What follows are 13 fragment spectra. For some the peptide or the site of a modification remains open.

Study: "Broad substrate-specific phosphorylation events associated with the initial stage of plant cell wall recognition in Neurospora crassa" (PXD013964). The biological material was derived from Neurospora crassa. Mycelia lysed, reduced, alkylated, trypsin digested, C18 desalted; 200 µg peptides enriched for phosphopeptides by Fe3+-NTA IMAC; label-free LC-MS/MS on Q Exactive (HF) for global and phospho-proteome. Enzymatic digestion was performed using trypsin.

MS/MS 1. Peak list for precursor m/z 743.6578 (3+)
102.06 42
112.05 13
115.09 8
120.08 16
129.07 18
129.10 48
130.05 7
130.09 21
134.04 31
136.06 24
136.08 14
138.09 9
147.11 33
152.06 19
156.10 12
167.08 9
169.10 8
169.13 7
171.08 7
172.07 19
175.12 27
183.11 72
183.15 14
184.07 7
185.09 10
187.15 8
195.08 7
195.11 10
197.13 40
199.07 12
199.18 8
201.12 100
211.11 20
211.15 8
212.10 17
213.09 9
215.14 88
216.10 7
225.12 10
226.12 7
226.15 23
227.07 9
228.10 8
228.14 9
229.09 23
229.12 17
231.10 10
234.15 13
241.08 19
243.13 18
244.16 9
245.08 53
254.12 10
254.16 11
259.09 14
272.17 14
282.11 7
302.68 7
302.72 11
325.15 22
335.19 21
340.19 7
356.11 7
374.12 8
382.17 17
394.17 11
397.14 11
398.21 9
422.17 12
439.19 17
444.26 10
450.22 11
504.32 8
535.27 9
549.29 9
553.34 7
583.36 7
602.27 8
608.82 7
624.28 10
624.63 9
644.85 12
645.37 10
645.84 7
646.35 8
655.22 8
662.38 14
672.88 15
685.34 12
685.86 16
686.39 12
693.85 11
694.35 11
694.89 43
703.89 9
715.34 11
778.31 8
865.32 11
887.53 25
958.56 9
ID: EITS[Phospho]EDEEEEAPKLVDTSK [65%]; else EIT[Phospho]SEDEEEEAPKLVDTSK [35%]
Too few site-determining ions to place the modification firmly.
Peak assignments (first sequence):
a1 102.06
y1-H2O 129.10
y1-NH3 130.09
y1 147.11
a2 215.14
b2-H2O 225.12
y2 234.15
b2 243.13
y3 335.19
internal EDE-H2O 356.11
internal EDE 374.12
y8^2 444.26
y4 450.22
y5 549.29
internal PKLVD 553.34
y11^2 608.82
y6 662.38
y8 887.53
y9 958.56

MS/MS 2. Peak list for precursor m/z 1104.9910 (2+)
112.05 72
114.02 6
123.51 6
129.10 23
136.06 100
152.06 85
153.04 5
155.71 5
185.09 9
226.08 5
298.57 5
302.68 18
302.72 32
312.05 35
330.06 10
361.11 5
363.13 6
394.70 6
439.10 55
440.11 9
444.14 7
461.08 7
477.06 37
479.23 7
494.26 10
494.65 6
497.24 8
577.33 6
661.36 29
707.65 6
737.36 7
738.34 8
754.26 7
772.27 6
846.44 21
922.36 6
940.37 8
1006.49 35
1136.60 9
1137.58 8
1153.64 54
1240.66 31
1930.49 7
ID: DGSDS[Phospho]PSGSVSPPIANGTNNKK [45%]; else DGSDSPSGS[Phospho]VSPPIANGTNNKK [20%]; else DGS[Phospho]DSPSGSVSPPIANGTNNKK [15%]; else DGSDSPS[Phospho]GSVSPPIANGTNNKK [10%]
Too few site-determining ions to place the modification firmly.
Peak assignments (first sequence):
y1-H2O 129.10
b5-H3PO4 444.14
y11^2 577.33
y6 661.36
b9-H3PO4 772.27
y8 846.44
y11-NH3 1136.60
y11 1153.64
y12 1240.66

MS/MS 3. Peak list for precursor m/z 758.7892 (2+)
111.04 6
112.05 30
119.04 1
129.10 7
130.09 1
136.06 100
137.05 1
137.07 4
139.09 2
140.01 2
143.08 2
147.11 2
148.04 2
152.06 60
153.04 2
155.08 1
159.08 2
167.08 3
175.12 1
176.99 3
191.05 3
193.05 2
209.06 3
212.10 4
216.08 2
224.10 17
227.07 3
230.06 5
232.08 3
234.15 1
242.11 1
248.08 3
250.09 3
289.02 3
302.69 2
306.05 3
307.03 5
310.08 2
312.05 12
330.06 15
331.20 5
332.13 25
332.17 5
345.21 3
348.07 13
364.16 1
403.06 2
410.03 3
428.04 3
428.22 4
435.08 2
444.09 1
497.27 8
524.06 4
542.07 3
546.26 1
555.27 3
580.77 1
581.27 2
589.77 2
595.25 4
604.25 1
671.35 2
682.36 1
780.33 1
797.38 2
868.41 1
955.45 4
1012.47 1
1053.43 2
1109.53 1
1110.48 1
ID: AAS[Phospho]PGSADNAPS[Phospho]PSK [90%]
PTMs: phosphorylation on S3 and phosphorylation on S12 | Elemental formula: C55H91N17O29P2 | Cleavages seen: 8 of 14 | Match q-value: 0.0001 | Order not shown by the fragments: P4-G5, S6-D8, N9-A10, P11-S12
Peak assignments:
y1-H2O 129.10
y1-NH3 130.09
b2 143.08
y1 147.11
b3-H3PO4 212.10
y2 234.15
b3 310.08
y3 331.20
y5-H3PO4 497.27
y12-H3PO4^2 555.27
y5 595.25
y12^2 604.25
y7 780.33
y8-H3PO4 797.38
y9-H3PO4 868.41
y10-H3PO4 955.45
y11-H3PO4 1012.47
y10 1053.43
y12-H3PO4 1109.53

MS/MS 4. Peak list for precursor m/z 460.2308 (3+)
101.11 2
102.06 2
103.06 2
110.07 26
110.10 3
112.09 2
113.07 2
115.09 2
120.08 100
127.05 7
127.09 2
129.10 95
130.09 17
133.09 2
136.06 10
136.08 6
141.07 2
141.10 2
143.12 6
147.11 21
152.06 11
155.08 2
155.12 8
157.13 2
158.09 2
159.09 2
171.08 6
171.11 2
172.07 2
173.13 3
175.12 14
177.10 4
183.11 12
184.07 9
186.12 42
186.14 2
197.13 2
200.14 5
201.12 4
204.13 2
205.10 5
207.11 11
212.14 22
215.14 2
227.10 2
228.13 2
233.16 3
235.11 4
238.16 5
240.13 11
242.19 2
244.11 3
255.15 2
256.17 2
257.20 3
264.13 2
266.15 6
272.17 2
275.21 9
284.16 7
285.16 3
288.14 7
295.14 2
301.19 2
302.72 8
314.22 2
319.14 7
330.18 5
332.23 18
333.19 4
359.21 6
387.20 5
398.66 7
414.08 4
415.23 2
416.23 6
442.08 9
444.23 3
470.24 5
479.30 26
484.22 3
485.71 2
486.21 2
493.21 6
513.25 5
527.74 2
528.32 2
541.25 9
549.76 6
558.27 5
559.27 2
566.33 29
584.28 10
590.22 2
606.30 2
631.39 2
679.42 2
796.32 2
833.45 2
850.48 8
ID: TS[Phospho]LFGNLSFGKK [90%]; else T[Phospho]SLFGNLSFGKK [10%]
Too few site-determining ions to place the modification firmly.
PTMs: phosphorylation on S2 | Elemental formula: C60H96N15O20P | Cleavages seen: 7 of 11 | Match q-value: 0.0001 | Order not shown by the fragments: T1-F4, G5-N6
Peak assignments (first sequence):
K immonium 101.11
F immonium 120.08
y1-H2O 129.10
y1-NH3 130.09
y1 147.11
b2-H3PO4 171.08
y2-H2O 257.20
y2 275.21
b3-H3PO4 284.16
y3-H2O 314.22
internal FGN 319.14
y3 332.23
internal FGK 333.19
y4 479.30
y5 566.33
y6 679.42
b7-NH3 796.32
y8-NH3 833.45
y8 850.48

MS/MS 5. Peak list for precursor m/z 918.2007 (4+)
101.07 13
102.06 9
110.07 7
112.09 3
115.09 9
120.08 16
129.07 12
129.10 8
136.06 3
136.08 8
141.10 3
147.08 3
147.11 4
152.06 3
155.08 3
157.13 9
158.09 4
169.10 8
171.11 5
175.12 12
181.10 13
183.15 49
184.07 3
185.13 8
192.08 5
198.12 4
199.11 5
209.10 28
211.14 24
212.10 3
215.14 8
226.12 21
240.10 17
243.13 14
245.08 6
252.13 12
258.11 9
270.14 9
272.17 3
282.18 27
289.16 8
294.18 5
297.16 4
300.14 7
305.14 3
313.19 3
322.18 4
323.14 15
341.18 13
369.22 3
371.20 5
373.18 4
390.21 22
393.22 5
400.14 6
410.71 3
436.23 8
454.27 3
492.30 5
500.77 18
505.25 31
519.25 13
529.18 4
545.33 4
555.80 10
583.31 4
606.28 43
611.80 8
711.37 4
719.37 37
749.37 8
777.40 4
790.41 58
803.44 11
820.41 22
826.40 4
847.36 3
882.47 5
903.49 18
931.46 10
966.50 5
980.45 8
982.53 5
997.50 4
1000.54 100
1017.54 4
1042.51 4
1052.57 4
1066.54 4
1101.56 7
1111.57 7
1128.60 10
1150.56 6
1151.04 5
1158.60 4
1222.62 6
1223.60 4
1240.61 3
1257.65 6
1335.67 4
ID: AHNLS[Phospho]PFAPQPSRVS[Phospho]PLPTAALEQPIALSETGGR [85%]; else AHNLS[Phospho]PFAPQPS[Phospho]RVSPLPTAALEQPIALSETGGR [15%]
Too few site-determining ions to place the modification firmly.
PTMs: phosphorylation on S5 and phosphorylation on S15 | Elemental formula: C155H251N45O54P2 | Cleavages seen: 16 of 33 | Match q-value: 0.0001 | Order not shown by the fragments: A1-H2, S5-F7, A8-L17, P18-L22
Peak assignments (first sequence):
Q immonium 101.07
E immonium 102.06
H immonium 110.07
R-NH3 immonium 112.09
F immonium 120.08
internal AP-CO 141.10
internal AL-CO 157.13
y1-NH3 158.09
internal AP 169.10
internal PT-CO 171.11
y1 175.12
internal PT-H2O 181.10
internal PL-CO 183.15
internal AL 185.13
internal PQ-CO 198.12
internal PT 199.11
b2 209.10
internal PL 211.14
internal LE-CO 215.14
internal PQ 226.12
internal EQ-H2O 240.10
internal LE 243.13
internal PTA-H2O 252.13
internal EQ 258.11
internal PTA 270.14
internal PIA 282.18
y3 289.16
internal APQ 297.16
b3-H2O 305.14
b3 323.14
internal PTAA 341.18
internal LEQ 371.20
y4-NH3 373.18
y4 390.21
b8-H3PO4^2 410.71
b4 436.23
internal PTAAL 454.27
y10^2 500.77
b5-H3PO4 505.25
y5 519.25
y11-H2O^2 555.80
internal PTAALE 583.31
y6 606.28
y7 719.37
b7-H3PO4 749.37
y8 790.41
b8-H3PO4 820.41
b7 847.36
y9 903.49
b17-H3PO4^2 931.46
b17^2 980.45
y10-H2O 982.53
y10 1000.54
b21-H3PO4^2 1101.56
y11-NH3 1111.57
y11 1128.60
b23-H3PO4^2 1222.62
y12-NH3 1240.61
y12 1257.65

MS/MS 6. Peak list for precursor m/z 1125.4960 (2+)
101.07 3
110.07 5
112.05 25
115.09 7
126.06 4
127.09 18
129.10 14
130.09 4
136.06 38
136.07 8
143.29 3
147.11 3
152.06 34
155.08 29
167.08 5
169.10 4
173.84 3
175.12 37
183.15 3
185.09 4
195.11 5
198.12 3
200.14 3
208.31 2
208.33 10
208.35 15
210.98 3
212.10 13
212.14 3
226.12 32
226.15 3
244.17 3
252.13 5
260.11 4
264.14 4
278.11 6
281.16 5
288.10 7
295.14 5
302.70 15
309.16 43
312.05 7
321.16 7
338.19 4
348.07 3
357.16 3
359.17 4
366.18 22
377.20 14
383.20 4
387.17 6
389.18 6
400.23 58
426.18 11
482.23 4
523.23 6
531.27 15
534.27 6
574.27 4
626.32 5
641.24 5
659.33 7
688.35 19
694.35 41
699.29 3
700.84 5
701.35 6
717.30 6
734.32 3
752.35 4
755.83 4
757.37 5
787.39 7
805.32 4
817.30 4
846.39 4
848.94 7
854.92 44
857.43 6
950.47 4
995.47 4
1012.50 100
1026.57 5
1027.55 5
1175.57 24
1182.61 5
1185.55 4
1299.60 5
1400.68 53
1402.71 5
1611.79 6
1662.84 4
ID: S[Phospho]SMVGPPNPQYPQQQMPQR [70%]; else SS[Phospho]MVGPPNPQYPQQQMPQR [30%]
Too few site-determining ions to place the modification firmly.
Peak assignments (first sequence):
Q immonium 101.07
Y immonium 136.07
y1 175.12
internal GPP 252.13
b3-H3PO4 288.10
internal PPN 309.16
internal GPPN 366.18
y3-NH3 383.20
b4-H3PO4 387.17
internal PQY 389.18
y3 400.23
internal PQQQ 482.23
y4 531.27
internal PPNPQ 534.27
y5 659.33
y11^2 700.84
b8-H3PO4 752.35
y6 787.39
y14-NH3^2 846.39
y14^2 854.92
y8-NH3 995.47
y8 1012.50
y9 1175.57
y11 1400.68
y13 1611.79

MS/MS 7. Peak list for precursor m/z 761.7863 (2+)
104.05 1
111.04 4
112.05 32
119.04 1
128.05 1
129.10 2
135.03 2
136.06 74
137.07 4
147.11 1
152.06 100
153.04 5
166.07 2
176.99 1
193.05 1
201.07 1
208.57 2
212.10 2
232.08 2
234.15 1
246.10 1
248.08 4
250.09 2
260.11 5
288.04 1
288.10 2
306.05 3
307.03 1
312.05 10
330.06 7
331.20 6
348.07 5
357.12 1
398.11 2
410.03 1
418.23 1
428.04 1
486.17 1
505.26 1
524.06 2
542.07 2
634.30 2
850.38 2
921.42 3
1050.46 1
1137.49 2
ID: S[Phospho]SMSEASEESSPSK [55%]; else SS[Phospho]MSEASEESSPSK [30%]
Too few site-determining ions to place the modification firmly.
Peak assignments (first sequence):
M immonium 104.05
y1-H2O 129.10
y1 147.11
y2 234.15
b3-H3PO4 288.10
y3 331.20
y4 418.23
y5 505.26
y6 634.30
y8 850.38
y9 921.42
y10 1050.46
y11 1137.49

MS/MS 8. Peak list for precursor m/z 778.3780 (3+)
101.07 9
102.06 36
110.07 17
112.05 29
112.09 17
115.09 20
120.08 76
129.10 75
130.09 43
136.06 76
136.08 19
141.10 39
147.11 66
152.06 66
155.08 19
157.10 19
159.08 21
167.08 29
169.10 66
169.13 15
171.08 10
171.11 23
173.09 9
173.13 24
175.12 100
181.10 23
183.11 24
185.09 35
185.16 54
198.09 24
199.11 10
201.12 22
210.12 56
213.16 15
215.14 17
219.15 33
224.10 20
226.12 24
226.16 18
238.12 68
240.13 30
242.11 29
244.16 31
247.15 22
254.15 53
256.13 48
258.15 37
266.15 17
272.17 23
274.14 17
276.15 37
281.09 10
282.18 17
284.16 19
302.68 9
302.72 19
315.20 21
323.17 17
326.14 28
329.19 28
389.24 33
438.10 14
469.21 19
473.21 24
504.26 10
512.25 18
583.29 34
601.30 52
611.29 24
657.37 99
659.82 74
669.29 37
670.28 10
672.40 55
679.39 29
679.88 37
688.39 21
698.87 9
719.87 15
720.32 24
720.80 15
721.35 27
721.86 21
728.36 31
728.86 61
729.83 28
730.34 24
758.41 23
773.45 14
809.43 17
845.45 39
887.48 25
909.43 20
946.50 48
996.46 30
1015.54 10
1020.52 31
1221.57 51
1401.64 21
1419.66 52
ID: SLASNGAPSPGS[Phospho]PALTSTPTGGLGR [50%]; else SLASNGAPS[Phospho]PGSPALTSTPTGGLGR [30%]; else something else [20%]
Too few site-determining ions to place the modification firmly.
Peak assignments (first sequence):
R-NH3 immonium 112.09
a2 173.13
y1 175.12
b2-H2O 183.11
b2 201.12
a3 244.16
b3-H2O 254.15
y7^2 329.19
b6-H2O 512.25
b7-H2O 583.29
y7 657.37
y8 758.41
y9 845.45
y10 946.50

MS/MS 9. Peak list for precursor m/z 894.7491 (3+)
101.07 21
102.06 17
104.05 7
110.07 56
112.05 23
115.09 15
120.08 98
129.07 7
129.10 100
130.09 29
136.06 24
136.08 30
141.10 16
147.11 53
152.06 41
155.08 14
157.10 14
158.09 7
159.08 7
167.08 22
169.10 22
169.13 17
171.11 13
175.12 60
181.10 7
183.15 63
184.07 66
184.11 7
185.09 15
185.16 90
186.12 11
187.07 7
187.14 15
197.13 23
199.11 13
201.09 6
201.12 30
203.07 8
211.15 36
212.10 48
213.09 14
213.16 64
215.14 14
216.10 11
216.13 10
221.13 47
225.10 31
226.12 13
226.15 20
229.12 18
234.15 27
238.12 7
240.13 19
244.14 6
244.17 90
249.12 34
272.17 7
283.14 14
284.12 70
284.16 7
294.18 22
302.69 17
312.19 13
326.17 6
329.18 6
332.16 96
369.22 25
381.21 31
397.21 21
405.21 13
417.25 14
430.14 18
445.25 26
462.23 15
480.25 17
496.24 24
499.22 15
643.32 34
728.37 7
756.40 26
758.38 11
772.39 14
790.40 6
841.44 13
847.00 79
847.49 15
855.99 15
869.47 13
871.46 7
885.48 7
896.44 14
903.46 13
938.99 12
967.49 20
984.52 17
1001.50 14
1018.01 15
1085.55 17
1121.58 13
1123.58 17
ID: TFT[Phospho]LPADISSDSPNATDILFDFSK [85%]; else TFTLPADISSDS[Phospho]PNATDILFDFSK [5%]
Too few site-determining ions to place the modification firmly.
PTMs: phosphorylation on T3 | Elemental formula: C117H177N26O44P | Cleavages seen: 10 of 23 | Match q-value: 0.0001 | Order not shown by the fragments: T1-F2, L4-A15, D17-I18
Peak assignments (first sequence):
F immonium 120.08
y1-H2O 129.10
y1-NH3 130.09
y1 147.11
y2-H2O 216.13
a2 221.13
y2 234.15
b2 249.12
internal PNA 283.14
internal PAD 284.12
b3-H3PO4 332.16
y3 381.21
internal LPAD 397.21
b3 430.14
b4-H3PO4 445.25
y4 496.24
internal PNATD 499.22
y5 643.32
b7-H3PO4 728.37
y6 756.40
b8-H3PO4 841.44
y8-NH3 967.49
y8 984.52
y9 1085.55

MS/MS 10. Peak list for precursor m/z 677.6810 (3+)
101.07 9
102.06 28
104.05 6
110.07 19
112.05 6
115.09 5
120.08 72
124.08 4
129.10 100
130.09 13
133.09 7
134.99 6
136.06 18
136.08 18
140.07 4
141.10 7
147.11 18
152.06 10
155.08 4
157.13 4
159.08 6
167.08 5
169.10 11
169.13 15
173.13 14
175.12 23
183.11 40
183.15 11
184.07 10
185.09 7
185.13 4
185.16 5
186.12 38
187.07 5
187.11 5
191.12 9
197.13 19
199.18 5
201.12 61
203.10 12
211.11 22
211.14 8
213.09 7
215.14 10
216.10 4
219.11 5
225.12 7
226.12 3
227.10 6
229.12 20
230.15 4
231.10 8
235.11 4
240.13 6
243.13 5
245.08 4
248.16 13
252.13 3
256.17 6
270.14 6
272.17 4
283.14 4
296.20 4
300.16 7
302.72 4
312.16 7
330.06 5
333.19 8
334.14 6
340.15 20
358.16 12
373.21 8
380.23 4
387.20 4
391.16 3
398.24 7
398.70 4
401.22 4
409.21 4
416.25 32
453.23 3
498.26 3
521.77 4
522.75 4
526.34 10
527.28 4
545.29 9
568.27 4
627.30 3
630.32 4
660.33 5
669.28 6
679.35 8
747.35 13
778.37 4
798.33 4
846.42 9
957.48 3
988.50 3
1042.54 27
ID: EVELDAFGKPVVSDEPATK [99%]
PTMs: none | Elemental formula: C90H143N21O32 | Cleavages seen: 10 of 18 | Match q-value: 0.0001 | Order not shown by the fragments: E1-V2, L4-K9, P10-V11, P16-A17
Peak assignments:
a1 102.06
F immonium 120.08
y1-H2O 129.10
y1-NH3 130.09
y1 147.11
a2 201.12
b2-H2O 211.11
b2 229.12
y2-H2O 230.15
y2 248.16
internal PAT-H2O 252.13
internal PAT 270.14
internal PVV 296.20
internal LDA 300.16
internal FGK 333.19
internal DAF 334.14
b3-H2O 340.15
b3 358.16
internal DAFG 391.16
y4-H2O 398.24
y4 416.25
internal PVVSD 498.26
y10^2 521.77
y5-H2O 527.28
y5 545.29
b5-H2O 568.27
internal PVVSDE 627.30
y6 660.33
y13-NH3^2 679.35
y7 747.35
y8 846.42
y10 1042.54

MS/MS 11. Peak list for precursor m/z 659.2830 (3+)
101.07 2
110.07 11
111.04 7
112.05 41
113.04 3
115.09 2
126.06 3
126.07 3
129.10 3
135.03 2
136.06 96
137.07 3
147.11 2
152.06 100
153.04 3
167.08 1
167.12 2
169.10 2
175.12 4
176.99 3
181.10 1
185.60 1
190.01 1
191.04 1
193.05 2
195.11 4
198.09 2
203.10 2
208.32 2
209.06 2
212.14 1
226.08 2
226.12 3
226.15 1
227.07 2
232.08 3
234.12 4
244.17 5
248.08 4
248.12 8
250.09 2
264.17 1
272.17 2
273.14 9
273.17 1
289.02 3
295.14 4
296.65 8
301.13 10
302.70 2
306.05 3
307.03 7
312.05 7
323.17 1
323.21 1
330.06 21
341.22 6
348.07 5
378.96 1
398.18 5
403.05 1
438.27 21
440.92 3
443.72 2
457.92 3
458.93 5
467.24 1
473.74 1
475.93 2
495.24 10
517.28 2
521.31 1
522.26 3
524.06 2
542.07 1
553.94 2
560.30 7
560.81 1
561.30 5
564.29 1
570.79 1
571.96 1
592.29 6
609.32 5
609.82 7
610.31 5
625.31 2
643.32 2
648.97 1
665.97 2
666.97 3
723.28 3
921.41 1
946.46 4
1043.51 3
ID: HYPPPPQS[Phospho]AGSSAT[Phospho]PPPK [75%]; else HYPPPPQS[Phospho]AGSS[Phospho]ATPPPK [10%]; else HYPPPPQS[Phospho]AGS[Phospho]SATPPPK [10%]
Too few site-determining ions to place the modification firmly.
Peak assignments (first sequence):
Q immonium 101.07
H immonium 110.07
y1-H2O 129.10
y1 147.11
y2-H2O 226.15
y2 244.17
b4^2 248.12
a2 273.14
b5^2 296.65
b2 301.13
y3-H2O 323.21
y3 341.22
b3 398.18
y4 438.27
b8-H3PO4^2 443.72
a4 467.24
b4 495.24
y5-H3PO4 521.31
a5 564.29
b5 592.29
y9 921.41

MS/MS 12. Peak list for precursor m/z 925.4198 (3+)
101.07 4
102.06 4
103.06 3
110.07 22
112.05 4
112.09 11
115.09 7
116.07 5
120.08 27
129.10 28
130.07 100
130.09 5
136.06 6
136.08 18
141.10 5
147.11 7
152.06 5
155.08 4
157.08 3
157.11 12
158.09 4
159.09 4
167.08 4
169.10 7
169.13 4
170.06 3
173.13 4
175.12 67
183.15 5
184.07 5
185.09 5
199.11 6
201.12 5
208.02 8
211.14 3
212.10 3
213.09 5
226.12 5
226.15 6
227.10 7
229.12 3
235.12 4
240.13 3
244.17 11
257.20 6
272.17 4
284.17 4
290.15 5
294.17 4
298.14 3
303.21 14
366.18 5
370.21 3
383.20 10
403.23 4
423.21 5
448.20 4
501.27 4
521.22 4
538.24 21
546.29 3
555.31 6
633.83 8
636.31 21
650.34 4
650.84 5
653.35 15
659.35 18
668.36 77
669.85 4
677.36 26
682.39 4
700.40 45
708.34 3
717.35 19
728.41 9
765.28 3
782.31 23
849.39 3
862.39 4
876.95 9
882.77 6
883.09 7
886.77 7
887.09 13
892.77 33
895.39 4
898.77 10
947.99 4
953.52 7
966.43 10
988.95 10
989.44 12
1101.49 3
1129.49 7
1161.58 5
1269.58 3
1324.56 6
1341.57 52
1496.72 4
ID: RHEDEDLAYPDPERPSS[Phospho]PSLLDR [95%]
PTMs: phosphorylation on S17 | Elemental formula: C114H177N34O45P | Cleavages seen: 13 of 22 | Order not shown by the fragments: R1-H2, E5-D6, P10-D11, P12-R14, P15-S17, P18-L20
Peak assignments:
E immonium 102.06
H immonium 110.07
R-NH3 immonium 112.09
Y immonium 136.08
y1-H2O 157.11
y1-NH3 158.09
internal PS-H2O 167.08
internal SL-CO 173.13
y1 175.12
internal PS 185.09
internal PE-CO 199.11
internal SL 201.12
internal PD 213.09
internal PE 227.10
internal DL 229.12
y2 290.15
b2 294.17
internal PER 383.20
y3 403.23
b3 423.21
b7^2 448.20
b4-NH3 521.22
b4 538.24
y10-H3PO4^2 555.31
y12-H3PO4^2 668.36
y6-H2O 682.39
y6 700.40
y12-H2O^2 708.34
y12^2 717.35
b6-NH3 765.28
b6 782.31
y7-H2O 849.39
b14^2 862.39
precursor-H3PO4^3 892.77
b7 895.39
y17-H3PO4^2 947.99
y9-H3PO4 953.52
b8 966.43
b17-H3PO4^2 988.95
a9 1101.49
b9 1129.49
b11-NH3 1324.56
b11 1341.57

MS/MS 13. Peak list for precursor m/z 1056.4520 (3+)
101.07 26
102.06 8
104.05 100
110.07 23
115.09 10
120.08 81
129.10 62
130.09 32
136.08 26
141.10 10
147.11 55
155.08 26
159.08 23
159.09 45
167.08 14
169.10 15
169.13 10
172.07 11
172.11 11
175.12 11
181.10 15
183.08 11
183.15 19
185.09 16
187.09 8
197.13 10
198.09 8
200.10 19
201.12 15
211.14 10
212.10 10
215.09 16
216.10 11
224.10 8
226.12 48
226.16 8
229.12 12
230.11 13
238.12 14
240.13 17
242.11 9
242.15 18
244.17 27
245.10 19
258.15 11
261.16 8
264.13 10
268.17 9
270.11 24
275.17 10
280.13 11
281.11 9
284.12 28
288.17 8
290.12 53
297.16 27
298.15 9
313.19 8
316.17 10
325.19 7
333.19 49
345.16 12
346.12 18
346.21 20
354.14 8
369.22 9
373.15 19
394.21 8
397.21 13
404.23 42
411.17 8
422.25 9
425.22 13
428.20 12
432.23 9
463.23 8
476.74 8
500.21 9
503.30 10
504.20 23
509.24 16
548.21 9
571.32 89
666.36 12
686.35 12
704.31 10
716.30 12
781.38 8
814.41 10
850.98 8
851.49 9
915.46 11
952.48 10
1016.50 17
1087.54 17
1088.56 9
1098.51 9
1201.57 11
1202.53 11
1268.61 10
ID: TGMMTPGDFASLQES[Phospho]HEGLSTEDYVAWK [40%]; else TGMMT[Phospho]PGDFASLQESHEGLSTEDYVAWK [35%]; else TGMMTPGDFAS[Phospho]LQESHEGLSTEDYVAWK [10%]
Too few site-determining ions to place the modification firmly.
Peak assignments (first sequence):
Q immonium 101.07
E immonium 102.06
M immonium 104.05
H immonium 110.07
F immonium 120.08
y1-H2O 129.10
y1-NH3 130.09
Y immonium 136.08
y1 147.11
b2 159.08
W immonium 159.09
internal PGD 270.11
b3 290.12
y2-NH3 316.17
y2 333.19
internal TED 346.12
y3 404.23
y4 503.30
b5-H2O 504.20
y5 666.36
y9 1098.51
y11 1268.61